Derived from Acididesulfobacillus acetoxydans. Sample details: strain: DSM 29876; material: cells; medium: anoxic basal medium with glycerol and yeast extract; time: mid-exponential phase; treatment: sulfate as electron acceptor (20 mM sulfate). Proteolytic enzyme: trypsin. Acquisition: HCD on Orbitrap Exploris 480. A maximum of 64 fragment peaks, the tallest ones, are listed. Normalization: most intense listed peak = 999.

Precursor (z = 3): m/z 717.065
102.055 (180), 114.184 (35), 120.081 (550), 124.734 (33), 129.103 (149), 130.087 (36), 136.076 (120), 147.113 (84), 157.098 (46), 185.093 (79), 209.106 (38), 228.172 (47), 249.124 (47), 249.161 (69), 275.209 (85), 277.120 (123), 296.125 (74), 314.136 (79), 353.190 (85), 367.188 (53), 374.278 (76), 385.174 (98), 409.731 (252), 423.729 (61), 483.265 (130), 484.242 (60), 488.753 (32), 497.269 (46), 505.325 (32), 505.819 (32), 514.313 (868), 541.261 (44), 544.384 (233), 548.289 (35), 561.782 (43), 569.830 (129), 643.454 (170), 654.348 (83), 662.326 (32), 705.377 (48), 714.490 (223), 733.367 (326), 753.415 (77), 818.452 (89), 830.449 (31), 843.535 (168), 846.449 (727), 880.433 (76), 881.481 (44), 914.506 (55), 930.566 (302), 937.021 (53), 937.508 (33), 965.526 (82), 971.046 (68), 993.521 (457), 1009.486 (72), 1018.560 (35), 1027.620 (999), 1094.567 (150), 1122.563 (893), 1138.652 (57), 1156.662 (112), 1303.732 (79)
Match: LYDRNALFEPSEAVGIVKK [0.99]
Calculated monoisotopic mass: 2148.1579 Da
Intensity explained: 88%
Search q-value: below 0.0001
Protein match: Large ribosomal subunit protein uL1 (rplA, A0A8S0X3I8)
Taxon: Acididesulfobacillus acetoxydans
Stretches of unproven order: L1-Y2, D3-R4, G15-I16
Marked peaks: 102.055 = imm E; 120.081 = imm F; 129.103 = y1-H2O; 130.087 = y1-NH3; 136.076 = imm Y; 147.113 = y1; 157.098 = int. VG; 185.093 = int. PS; 228.172 = int. VK; 249.124 = int. FE-CO; 249.161 = a2; 275.209 = y2; 277.120 = int. FE; 296.125 = int. EPS-H2O; 314.136 = int. EPS; 367.188 = b6++; 374.278 = y3; 385.174 = int. PSEA; 423.729 = b7++; 484.242 = int. PSEAV; 488.753 = b8-NH3++; 497.269 = b8++; 514.313 = y10++; 541.261 = int. PSEAVG; 544.384 = y5; 548.289 = b4; 561.782 = b9++; 569.830 = y11-H2O++; 643.454 = y6; 662.326 = b5; 705.377 = a6; 714.490 = y7; 733.367 = b6; 818.452 = a7; 843.535 = y8; 846.449 = b7; 930.566 = y9; 937.021 = y17++; 965.526 = a8; 993.521 = b8; 1027.620 = y10; 1094.567 = a9; 1122.563 = b9; 1138.652 = y11-H2O; 1156.662 = y11; 1303.732 = y12